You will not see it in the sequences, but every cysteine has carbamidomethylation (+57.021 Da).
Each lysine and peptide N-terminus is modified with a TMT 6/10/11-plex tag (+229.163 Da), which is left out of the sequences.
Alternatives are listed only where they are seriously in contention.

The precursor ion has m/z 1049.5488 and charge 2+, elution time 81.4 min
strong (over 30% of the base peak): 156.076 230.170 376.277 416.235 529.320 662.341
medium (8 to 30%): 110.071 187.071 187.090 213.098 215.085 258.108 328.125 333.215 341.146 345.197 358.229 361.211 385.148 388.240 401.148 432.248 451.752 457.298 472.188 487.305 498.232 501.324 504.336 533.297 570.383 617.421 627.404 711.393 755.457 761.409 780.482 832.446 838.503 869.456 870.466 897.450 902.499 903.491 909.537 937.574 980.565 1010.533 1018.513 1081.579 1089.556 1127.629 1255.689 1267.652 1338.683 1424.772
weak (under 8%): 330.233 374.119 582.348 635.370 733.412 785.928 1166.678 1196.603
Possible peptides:
1. QVLGQM[Oxidation]VIDEELLGDGH: probable, 90%
Modified residues: oxidation on M6 | Molecular formula: C87[13C]4H149N22[15N]O31S | Intensity explained: 35% | Cleavages seen: 11 of 16 | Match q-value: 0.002 | Neutral mass: 2097.083 Da | Specificity: one end was not made by the enzyme | Stretches of unproven order: V7-L12
Explained peaks: 110.071 imm. H; 156.076 y1; 213.098 y2; 230.170 whole tag; 328.125 y3; 330.233 a1; 358.229 b1; 374.119 DEE internal; 385.148 y4; 457.298 b2; 498.232 y5; 570.383 b3; 627.404 b4; 755.457 b5; 838.503 b6-CH4SO; 902.499 b6; 937.574 b7-CH4SO

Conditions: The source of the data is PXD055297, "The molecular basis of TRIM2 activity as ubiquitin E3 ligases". Species in the dataset: Homo sapiens and Mus musculus. The sample: method: TMT isobaric labelling, high pH reversed-phase fractionation, nanoLC-MS/MS DDA; fraction: fraction 10. Digest: trypsin. Precursors were fragmented using HCD.